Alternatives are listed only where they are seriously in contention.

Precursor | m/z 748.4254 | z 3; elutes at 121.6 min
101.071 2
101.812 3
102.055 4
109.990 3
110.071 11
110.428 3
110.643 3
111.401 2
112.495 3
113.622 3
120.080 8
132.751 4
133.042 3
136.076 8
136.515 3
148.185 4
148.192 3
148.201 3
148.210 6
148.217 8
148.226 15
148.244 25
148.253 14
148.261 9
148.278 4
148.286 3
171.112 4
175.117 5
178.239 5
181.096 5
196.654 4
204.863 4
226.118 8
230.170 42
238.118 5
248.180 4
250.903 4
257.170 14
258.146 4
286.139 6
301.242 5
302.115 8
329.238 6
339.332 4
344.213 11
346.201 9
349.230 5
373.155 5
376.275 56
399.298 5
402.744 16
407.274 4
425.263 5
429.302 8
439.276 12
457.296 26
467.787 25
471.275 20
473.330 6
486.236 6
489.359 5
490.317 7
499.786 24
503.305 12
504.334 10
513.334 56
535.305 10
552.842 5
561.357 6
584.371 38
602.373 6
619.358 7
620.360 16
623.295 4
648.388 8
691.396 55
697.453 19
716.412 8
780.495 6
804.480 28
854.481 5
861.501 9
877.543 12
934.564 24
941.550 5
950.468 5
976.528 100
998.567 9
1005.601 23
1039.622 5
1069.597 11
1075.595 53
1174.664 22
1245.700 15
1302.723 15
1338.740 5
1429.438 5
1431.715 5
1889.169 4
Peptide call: (+229.16)-NIYAIGDVVAGPM(+15.99)LAHK(+229.16)
Certainty: 0.95
Also possible: n/a
Mods: a TMT 6/10/11-plex tag on the N-terminus, oxidation on M13 and a TMT 6/10/11-plex tag on K17; Chemical formula: C96[13C]8H169N23[15N]2O27S; Precursor mass error: -0.3 ppm; Matched intensity: 71%; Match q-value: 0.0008; From protein: Dihydrolipoyl dehydrogenase (DLD, A0ABI7X6D9); Position in protein: 349-365; Species: Felis catus; Neutral mass: 2242.254 Da; Specificity: one end was not made by the enzyme; Residues the ladder does not order: P12-M13
Interpreted peaks: 976.528 [b7+]; 513.334 [y2+]; 376.275 [y1+]; 691.396 [b4+]; 1075.595 [b8+]; 230.170 [cleaved tag]; 584.371 [y3+]; 804.480 [b5+]; 457.296 [b2+]; 467.787 [y7-CH4SO++]; 499.786 [y7++]; 934.564 [y7-CH4SO+]; 1005.601 [y8-CH4SO+]; 1174.664 [b9+]; 471.275 [y6++]; 697.453 [y4+]; 620.360 [b3+]; 1245.700 [b10+]; 1302.723 [b11+]; 257.170 [y2++]; 439.276 [y6-CH4SO++]; 877.543 [y6-CH4SO+]; 503.305 [y8-CH4SO++]; 344.213 [b1+]; 1069.597 [y8+]; 110.071 [imm H]; 535.305 [y8++]; 861.501 [b6+]; 998.567 [y7+]; 429.302 [a2+]; 136.076 [imm Y]; 226.118 [internal AGP]; 302.115 [internal GPM(+15.99)]; 286.139 [internal IGD]; 780.495 [y5-CH4SO+]; 941.550 [y6+]; 349.230 [y4++]; 373.155 [internal AGPM(+15.99)]; 171.112 [internal IG]

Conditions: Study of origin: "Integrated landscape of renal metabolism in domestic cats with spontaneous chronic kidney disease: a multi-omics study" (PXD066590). The sample originates from Felis catus. Recorded for this sample: material: kidney cortex. Peptides were generated by digestion with trypsin. The instrument was Orbitrap Fusion Lumos.